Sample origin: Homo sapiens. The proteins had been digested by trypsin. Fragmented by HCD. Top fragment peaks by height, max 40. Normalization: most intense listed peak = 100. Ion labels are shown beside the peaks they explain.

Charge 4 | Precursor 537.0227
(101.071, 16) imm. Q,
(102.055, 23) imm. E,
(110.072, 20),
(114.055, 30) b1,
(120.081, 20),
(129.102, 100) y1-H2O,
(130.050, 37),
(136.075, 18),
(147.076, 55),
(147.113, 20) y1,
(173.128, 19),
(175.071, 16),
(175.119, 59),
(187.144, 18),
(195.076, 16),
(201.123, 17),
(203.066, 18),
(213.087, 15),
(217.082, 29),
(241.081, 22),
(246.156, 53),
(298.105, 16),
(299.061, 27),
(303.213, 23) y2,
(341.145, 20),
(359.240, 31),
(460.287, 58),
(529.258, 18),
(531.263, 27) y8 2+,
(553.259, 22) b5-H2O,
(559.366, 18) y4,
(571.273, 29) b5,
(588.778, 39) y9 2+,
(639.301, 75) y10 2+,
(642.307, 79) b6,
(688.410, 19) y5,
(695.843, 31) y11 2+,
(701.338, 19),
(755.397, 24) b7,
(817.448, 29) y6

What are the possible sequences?
1. (+42.01)-ADDKVAILTDDEEEQKRK (confidence 99%)